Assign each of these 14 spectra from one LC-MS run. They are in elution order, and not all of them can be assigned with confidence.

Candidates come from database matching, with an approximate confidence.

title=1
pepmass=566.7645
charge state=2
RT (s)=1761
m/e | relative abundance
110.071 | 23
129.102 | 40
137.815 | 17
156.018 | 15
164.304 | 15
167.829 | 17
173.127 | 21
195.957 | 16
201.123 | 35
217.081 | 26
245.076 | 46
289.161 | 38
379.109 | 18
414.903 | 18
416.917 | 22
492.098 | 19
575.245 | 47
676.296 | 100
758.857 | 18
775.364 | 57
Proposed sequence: EDIVTNGDNR
Chance of being right: 95%
Explained intensity: 61%
Cleavages seen: 5 of 9
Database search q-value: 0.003
Protein: Aspartyl/glutamyl-tRNA(Asn/Gln) amidotransferase subunit C (gatC, A0ABX6J8X1)
Protein's organism: Blautia producta
Identified fragments:
y6: 676.30
y7: 775.36
y5: 575.25
b2: 245.08
y2: 289.16
int. VT: 201.12
a2: 217.08
int. VT-CO: 173.13

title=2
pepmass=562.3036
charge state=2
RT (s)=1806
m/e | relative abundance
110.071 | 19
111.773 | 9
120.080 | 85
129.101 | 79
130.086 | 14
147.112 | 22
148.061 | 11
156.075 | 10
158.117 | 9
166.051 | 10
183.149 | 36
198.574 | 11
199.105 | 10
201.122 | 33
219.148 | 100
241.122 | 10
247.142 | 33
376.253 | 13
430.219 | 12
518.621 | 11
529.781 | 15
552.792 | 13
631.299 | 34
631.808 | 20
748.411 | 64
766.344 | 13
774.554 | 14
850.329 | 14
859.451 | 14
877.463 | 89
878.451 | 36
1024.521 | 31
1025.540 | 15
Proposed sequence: VFEGSIDTKK
Chance of being right: 95%
Explained intensity: 65%
Cleavages seen: 5 of 9
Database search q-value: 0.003
Protein: Head decoration protein (GXM18_17885, A0ABX6JAP1)
Protein's organism: Blautia producta
Identified fragments:
a2: 219.15
y8: 877.46
imm(F): 120.08
y1-H2O: 129.10
y7: 748.41
int. SI: 201.12
b2: 247.14
y9: 1024.52
y1: 147.11
y1-NH3: 130.09
y8-H2O: 859.45
y3: 376.25
y8-H2O^2+: 430.22

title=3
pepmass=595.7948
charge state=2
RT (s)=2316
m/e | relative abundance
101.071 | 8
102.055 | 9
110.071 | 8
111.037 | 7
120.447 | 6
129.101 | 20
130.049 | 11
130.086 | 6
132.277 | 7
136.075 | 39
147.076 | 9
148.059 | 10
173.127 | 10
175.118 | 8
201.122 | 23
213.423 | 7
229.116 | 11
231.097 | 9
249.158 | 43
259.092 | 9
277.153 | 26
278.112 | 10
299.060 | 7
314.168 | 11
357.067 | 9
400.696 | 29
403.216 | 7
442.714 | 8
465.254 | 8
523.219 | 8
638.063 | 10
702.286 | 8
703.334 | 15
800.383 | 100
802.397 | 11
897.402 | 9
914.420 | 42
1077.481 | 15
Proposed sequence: IYNPGENEVR
Chance of being right: 90%
Explained intensity: 64%
Cleavages seen: 5 of 9
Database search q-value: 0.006
Protein: ABC transporter ATP-binding protein (GXM18_01070, A0ABX6JFZ4)
Protein's organism: Blautia producta
Identified fragments:
y7: 800.38
a2: 249.16
y8: 914.42
imm(Y): 136.08
y7^2+: 400.70
b2: 277.15
int. EV-CO: 201.12
y6: 703.33
y9: 1077.48
int. EV: 229.12
int. YN: 278.11
imm(E): 102.06
y8-NH3: 897.40
y1: 175.12

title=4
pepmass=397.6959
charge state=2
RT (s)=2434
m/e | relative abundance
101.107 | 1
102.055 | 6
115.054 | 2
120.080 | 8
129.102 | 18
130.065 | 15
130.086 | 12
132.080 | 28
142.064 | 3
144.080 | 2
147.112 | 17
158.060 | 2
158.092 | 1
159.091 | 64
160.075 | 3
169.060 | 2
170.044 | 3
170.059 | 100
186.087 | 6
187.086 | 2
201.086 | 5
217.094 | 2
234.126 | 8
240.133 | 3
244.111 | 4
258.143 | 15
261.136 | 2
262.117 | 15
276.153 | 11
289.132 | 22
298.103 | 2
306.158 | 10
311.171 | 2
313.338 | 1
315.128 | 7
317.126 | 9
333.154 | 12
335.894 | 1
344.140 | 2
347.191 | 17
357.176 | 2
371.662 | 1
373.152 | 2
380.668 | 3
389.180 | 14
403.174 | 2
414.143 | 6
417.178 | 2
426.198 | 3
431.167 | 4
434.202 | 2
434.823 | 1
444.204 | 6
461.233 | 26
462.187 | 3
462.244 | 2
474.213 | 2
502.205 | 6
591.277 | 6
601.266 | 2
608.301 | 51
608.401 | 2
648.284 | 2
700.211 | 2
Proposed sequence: no reliable match

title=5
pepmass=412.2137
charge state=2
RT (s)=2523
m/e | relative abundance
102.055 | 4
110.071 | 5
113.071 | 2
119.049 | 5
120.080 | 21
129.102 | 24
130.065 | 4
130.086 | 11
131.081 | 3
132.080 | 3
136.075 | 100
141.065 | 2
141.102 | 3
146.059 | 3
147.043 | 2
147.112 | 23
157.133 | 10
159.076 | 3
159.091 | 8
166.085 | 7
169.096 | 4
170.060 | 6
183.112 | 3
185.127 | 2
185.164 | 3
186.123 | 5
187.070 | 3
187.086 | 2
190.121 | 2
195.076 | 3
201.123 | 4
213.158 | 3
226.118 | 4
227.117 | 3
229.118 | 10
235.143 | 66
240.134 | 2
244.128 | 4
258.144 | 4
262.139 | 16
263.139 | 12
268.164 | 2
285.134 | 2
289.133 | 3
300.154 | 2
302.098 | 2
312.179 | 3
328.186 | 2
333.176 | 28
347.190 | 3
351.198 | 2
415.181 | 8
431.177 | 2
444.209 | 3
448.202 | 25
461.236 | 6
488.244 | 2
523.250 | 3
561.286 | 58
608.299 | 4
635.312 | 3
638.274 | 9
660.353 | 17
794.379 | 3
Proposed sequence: YVIDADK
Chance of being right: 98%
Explained intensity: 71%
Cleavages seen: 6 of 6
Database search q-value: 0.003
Protein: Ferredoxin (GXM18_22610, A0ABX6JHA4)
Protein's organism: Blautia producta
Identified fragments:
imm(Y): 136.08
a2: 235.14
y5: 561.29
y3: 333.18
y4: 448.20
y1-H2O: 129.10
y1: 147.11
y6: 660.35
y2: 262.14
b2: 263.14
y1-NH3: 130.09
int. ID: 229.12
int. IDAD: 415.18
int. ID-CO: 201.12
y2-H2O: 244.13
int. DA-CO: 159.08
int. DA: 187.07
int. VI-CO: 185.16
int. VI: 213.16
int. DAD: 302.10
int. IDA: 300.15
y4-NH3: 431.18
int. VID: 328.19

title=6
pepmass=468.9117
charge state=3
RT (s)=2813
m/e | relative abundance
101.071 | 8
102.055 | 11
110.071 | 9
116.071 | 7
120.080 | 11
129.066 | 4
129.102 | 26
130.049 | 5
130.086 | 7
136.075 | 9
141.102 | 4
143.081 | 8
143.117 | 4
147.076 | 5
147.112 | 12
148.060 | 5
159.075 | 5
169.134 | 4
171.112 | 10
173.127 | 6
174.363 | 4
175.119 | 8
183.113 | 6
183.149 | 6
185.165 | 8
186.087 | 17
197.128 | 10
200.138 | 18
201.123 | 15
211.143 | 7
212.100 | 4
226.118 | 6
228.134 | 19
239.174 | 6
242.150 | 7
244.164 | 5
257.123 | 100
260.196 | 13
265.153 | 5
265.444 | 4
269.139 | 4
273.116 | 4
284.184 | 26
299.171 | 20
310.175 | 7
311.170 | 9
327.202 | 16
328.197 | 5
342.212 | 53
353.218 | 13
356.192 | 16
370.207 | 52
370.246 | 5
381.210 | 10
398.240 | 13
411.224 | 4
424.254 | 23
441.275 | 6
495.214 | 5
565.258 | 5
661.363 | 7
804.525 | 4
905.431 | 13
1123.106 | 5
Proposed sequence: no peptide assigned

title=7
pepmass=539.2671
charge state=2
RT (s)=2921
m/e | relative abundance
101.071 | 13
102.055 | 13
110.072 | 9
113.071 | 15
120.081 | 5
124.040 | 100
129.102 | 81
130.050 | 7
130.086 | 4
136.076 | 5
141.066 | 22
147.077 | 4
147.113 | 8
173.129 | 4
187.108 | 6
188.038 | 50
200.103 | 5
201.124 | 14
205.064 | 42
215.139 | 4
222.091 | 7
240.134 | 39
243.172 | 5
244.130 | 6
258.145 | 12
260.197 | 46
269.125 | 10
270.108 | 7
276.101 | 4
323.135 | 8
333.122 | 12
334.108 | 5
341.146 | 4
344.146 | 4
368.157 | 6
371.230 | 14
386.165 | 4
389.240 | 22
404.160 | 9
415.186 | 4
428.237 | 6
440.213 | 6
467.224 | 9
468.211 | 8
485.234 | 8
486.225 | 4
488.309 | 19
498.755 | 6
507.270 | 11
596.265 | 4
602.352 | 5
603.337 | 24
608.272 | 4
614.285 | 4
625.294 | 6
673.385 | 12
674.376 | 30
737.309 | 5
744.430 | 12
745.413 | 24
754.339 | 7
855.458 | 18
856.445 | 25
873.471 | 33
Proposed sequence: QQM(ox)REELK
Chance of being right: 30%
Identified fragments:
y1-H2O: 129.10
y2: 260.20
y3: 389.24
y3-H2O: 371.23
imm(E): 102.06
a1: 101.07
precursor-CH4SO^2+: 507.27
b3: 404.16
y1: 147.11
y2-NH3: 243.17
y1-NH3: 130.09

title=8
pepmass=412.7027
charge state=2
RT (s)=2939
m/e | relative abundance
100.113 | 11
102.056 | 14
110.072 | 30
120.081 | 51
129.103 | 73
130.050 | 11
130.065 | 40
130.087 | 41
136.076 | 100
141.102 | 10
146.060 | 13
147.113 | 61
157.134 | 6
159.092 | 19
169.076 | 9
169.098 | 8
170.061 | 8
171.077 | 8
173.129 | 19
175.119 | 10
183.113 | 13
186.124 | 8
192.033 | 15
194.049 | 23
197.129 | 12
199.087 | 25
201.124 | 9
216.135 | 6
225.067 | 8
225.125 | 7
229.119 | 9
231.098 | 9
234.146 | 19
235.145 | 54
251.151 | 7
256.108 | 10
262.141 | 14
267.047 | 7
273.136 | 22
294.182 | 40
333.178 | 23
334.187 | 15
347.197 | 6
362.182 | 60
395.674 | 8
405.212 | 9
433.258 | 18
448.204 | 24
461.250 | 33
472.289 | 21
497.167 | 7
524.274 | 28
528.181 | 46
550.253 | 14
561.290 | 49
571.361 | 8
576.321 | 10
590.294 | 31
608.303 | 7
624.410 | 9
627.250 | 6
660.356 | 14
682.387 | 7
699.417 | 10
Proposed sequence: no reliable match

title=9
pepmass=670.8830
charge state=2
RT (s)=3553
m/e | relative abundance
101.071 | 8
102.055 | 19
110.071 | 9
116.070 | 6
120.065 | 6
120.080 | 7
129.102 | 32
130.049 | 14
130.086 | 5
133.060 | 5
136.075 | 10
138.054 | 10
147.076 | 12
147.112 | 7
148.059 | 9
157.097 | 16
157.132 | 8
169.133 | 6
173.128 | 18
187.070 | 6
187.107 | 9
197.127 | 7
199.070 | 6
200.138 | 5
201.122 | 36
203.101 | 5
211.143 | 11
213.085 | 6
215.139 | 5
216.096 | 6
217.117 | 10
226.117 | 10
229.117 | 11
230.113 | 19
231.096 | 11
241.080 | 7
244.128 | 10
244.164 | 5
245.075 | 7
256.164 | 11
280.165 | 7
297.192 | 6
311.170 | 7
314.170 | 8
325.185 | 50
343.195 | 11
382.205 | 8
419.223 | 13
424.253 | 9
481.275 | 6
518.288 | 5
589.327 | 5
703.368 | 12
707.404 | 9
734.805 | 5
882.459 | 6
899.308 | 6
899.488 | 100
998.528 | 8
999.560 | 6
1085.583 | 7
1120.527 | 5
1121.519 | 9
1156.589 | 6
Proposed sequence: GVVSVPVNAVNTGK
Chance of being right: 99%
Explained intensity: 47%
Cleavages seen: 9 of 13
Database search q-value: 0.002
Protein: Efflux RND transporter periplasmic adaptor subunit (GXM18_01075, A0ABX6J290)
Protein's organism: Blautia producta
Identified fragments:
y9: 899.49
b4-H2O: 325.19
a2: 129.10
b2: 157.10
y4: 419.22
y7: 703.37
b3: 256.16
b4: 343.20
b5-H2O: 424.25
y2-NH3: 187.11
int. PVNA: 382.21
int. PVN: 311.17
y11: 1085.58
int. VP: 197.13
y1: 147.11
int. PVNAV: 481.28
y9-NH3: 882.46
int. VP-CO: 169.13
int. NT: 216.10
y1-NH3: 130.09
y5: 518.29
y6: 589.33

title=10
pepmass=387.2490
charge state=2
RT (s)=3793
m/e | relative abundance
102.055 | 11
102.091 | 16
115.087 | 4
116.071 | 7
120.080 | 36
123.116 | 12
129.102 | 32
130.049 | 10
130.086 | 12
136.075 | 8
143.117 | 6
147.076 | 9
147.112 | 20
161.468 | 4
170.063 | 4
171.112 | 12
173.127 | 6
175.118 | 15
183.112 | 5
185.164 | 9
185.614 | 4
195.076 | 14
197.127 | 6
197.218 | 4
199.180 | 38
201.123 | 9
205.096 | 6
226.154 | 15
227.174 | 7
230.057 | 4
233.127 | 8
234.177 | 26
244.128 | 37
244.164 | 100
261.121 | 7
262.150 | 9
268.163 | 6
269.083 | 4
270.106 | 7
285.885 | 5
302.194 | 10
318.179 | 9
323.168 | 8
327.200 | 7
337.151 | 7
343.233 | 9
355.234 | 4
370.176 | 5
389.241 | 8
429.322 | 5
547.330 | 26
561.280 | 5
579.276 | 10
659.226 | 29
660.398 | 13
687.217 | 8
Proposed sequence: ILGFVPK
Chance of being right: 85%
Explained intensity: 39%
Cleavages seen: 4 of 6
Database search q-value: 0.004
Protein: Glutamine-dependent NAD(+) synthetase (nadE, A0ABX6JBF5)
Protein's organism: Blautia producta
Identified fragments:
y2: 244.16
a2: 199.18
imm(F): 120.08
y1-H2O: 129.10
y1: 147.11
y2-H2O: 226.15
y1-NH3: 130.09
y3: 343.23
int. LGF: 318.18
b2: 227.17

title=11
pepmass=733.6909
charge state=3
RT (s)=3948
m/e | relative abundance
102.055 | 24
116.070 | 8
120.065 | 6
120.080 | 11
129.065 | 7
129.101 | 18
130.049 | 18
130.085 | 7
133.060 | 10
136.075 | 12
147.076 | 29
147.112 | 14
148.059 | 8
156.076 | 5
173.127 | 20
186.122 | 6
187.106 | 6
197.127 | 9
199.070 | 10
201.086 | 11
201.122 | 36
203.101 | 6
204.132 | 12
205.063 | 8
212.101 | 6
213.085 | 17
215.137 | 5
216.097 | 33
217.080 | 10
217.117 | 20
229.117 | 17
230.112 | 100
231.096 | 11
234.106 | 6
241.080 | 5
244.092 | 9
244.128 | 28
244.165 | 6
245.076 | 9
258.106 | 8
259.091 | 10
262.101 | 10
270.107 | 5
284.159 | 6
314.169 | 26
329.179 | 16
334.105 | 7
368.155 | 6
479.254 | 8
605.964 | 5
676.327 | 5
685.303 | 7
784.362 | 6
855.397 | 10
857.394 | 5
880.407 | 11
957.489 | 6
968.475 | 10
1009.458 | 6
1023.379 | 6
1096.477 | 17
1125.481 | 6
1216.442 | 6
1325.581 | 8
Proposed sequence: TNLYSPVVTQSEYQQQEGK
Chance of being right: 99%
Explained intensity: 27%
Cleavages seen: 9 of 18
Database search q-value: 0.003
Protein: BlaI/MecI/CopY family transcriptional regulator (GXM18_03895, A0ABX6J3P3)
Protein's organism: Blautia producta
Identified fragments:
b2: 216.10
imm(E): 102.06
y1-H2O: 129.10
y9: 1096.48
b3: 329.18
y1: 147.11
imm(Y): 136.08
y2: 204.13
y7: 880.41
b2-NH3: 199.07
y11: 1325.58
y1-NH3: 130.09
y2-NH3: 187.11
y2-H2O: 186.12
b9-H2O: 957.49
y8: 1009.46
int. SPV: 284.16
b6: 676.33

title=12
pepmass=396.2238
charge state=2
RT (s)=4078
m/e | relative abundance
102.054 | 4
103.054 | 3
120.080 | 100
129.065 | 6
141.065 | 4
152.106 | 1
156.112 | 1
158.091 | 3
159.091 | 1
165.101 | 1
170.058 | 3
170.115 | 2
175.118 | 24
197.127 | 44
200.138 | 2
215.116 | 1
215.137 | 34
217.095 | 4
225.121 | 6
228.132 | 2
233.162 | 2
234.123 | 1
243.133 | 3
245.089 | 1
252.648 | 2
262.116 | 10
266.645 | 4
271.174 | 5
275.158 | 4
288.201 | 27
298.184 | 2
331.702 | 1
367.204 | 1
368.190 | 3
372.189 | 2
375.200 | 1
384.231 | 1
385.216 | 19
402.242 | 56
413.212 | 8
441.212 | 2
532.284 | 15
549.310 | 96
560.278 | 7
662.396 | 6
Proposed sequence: ELFGIGR
Chance of being right: 65%
Identified fragments:
imm(F): 120.08
y5: 549.31
y4: 402.24
a2: 215.14
y1: 175.12
y4-NH3: 385.22
y5-NH3: 532.28
b2-H2O: 225.12
y6: 662.40
y5^2+: 275.16
y5-NH3^2+: 266.65
a1: 102.05
y1-NH3: 158.09
b2: 243.13
b3-H2O: 372.19
int. GIG: 228.13
int. FGIG: 375.20
y6^2+: 331.70
y4-H2O: 384.23

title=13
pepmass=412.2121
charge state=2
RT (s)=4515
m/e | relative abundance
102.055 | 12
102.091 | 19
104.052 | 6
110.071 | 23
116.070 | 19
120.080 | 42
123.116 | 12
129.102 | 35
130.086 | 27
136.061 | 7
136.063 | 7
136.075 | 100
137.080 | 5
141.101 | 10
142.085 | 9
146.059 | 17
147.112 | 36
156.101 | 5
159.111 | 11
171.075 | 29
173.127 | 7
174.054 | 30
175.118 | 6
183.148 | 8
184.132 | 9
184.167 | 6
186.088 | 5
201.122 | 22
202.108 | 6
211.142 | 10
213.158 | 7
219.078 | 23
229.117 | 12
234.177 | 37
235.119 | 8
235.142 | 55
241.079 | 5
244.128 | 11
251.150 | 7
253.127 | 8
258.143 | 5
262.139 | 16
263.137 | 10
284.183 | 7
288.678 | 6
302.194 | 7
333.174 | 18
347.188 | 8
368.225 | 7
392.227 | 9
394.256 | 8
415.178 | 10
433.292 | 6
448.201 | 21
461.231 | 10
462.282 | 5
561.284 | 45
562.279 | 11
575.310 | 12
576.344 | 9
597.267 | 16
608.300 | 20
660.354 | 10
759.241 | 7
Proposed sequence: YVIDADK
Chance of being right: 98%
Explained intensity: 41%
Cleavages seen: 6 of 6
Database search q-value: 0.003
Protein: Ferredoxin (GXM18_22610, A0ABX6JHA4)
Protein's organism: Blautia producta
Identified fragments:
imm(Y): 136.08
a2: 235.14
y5: 561.28
y1: 147.11
y1-H2O: 129.10
y1-NH3: 130.09
y4: 448.20
y3: 333.17
y2: 262.14
y2-H2O: 244.13
b5: 562.28
y6: 660.35
int. IDAD: 415.18
b2: 263.14

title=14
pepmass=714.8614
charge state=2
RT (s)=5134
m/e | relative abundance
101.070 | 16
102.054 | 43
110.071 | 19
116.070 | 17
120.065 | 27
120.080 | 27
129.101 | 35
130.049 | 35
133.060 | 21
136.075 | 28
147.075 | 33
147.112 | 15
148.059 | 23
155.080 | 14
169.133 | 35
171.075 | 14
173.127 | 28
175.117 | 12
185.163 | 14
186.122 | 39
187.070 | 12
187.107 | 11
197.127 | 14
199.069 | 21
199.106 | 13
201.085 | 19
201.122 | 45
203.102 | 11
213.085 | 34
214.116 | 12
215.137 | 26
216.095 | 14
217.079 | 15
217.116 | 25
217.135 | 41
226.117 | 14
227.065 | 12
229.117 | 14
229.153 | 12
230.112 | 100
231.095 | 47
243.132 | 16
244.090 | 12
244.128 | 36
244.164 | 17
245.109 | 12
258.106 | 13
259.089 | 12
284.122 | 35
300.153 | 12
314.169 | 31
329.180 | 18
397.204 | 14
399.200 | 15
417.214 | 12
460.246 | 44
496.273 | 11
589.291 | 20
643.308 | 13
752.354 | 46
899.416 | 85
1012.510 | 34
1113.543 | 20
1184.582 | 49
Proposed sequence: IMATLFYEPSTR
Chance of being right: 99%
Explained intensity: 30%
Cleavages seen: 8 of 11
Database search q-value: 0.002
Protein: Aspartate carbamoyltransferase (pyrB, A0ABX6J1Z5)
Protein's organism: Blautia producta
Identified fragments:
y7: 899.42
y10: 1184.58
y6: 752.35
y4: 460.25
imm(E): 102.05
a2: 217.14
y8: 1012.51
imm(Y): 136.08
imm(F): 120.08
y5: 589.29
y9: 1113.54
b4-H2O: 399.20
y1: 175.12
b4: 417.21

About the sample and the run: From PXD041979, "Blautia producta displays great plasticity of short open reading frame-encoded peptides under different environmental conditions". The specimen is from Blautia producta ATCC 27340 = DSM 2950. Sample details: strain: DSM 2950; genome: CP039126; material: cells; time: exponential phase; medium: YCFA; extract: low-molecular-weight fraction, basic depletion (ACN/TEAB). Protease: trypsin. Peptides were fragmented with HCD.